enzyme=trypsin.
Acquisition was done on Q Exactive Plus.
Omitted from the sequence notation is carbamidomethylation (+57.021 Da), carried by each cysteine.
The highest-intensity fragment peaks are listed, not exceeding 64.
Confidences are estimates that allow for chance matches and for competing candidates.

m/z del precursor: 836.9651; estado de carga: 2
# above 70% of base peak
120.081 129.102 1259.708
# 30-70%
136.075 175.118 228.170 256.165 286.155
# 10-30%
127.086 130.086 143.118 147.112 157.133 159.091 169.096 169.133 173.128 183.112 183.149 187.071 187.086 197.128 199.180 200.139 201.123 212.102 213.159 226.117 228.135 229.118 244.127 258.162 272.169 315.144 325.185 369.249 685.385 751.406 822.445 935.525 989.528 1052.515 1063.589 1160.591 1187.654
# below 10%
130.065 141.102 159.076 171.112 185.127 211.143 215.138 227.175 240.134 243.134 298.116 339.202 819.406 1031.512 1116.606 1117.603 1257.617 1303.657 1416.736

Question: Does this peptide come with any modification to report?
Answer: The answer is no.

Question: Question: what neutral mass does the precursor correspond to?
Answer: Result 1671.916 Da; calc: (m/z − 1.00728) × 2.

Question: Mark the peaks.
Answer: Imm-F at 120.081, Imm-W at 159.091, y1 at 175.118, a2 at 258.162, b2 at 286.155, internal-QPV at 325.185, y12-H2O++ at 685.385, y6 at 751.406, y7 at 822.445, y8 at 935.525, y9 at 1063.589, y11 at 1259.708

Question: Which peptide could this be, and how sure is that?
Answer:
1. VWQPVQLAFTNTLR: 99%

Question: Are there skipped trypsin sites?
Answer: None were missed.

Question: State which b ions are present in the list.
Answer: b2.

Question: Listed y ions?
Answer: y1, y6, y7, y8, y9 and y11.

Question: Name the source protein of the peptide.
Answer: GST C-terminal domain-containing protein (PTTT1_LOCUS2830, A0A8J9SUZ3), residues 70 to 83.